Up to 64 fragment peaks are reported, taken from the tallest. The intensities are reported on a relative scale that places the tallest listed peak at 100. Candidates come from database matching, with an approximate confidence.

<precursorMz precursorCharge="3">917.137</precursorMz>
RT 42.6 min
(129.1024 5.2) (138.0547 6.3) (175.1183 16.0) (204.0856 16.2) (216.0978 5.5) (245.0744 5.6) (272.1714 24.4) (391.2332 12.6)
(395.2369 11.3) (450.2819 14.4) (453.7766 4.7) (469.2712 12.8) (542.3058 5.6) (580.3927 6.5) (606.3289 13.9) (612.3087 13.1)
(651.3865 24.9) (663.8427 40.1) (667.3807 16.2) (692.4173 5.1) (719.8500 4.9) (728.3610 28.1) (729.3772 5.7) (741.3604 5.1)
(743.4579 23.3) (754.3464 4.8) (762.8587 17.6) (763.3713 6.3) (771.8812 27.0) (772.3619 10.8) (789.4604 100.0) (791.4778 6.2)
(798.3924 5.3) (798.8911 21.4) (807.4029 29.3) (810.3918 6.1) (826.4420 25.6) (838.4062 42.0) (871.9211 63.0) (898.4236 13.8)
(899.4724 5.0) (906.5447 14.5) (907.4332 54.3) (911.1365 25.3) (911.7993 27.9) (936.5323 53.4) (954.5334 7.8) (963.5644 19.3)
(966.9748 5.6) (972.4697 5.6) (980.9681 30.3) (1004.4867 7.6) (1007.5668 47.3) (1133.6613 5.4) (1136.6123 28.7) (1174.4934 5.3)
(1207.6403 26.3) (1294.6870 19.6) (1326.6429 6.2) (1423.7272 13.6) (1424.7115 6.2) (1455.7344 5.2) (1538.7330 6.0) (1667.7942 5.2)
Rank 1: RPVKVYPNGAEDESAEAFPLEFKR - secure
Formula: C124H189N33O38 | Matched intensity: 69% | Source protein: Pro-opiomelanocortin (POMC, P01189) | Location: 155-178 | Measured neutral mass: 2748.389 Da
Assigned peaks:
- 789.4604: y6
- 871.9211: b16++
- 907.4332: b17++
- 936.5323: y7
- 1007.5668: y8
- 663.8427: b12++
- 980.9681: b18++
- 807.4029: b15++
- 1136.6123: y9
- 728.3610: b13++
- 771.8812: b14++
- 1207.6403: y10
- 911.1365: p-H2O+++
- 743.4579: b6
- 798.8911: b15-NH3++
- 1294.6870: y11
- 175.1183: y1
- 450.2819: y3
- 606.3289: b11++
- 898.4236: y16++
- 1423.7272: y12
- 469.2712: b8-NH3++
- 391.2332: int KVY
- 395.2369: y6++
- 954.5334: b8
- 580.3927: b5
- 763.3713: b14-NH3++
- 1538.7330: y13
- 972.4697: b18-NH3++
- 245.0744: int ED
- 798.3924: b15-H2O++
- 1667.7942: y14
- 1455.7344: b13
- 692.4173: y5
- 719.8500: b13-NH3++

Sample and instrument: Source organism: Homo sapiens. The sample was digested using trypsin. For these spectra the fragmentation method was HCD.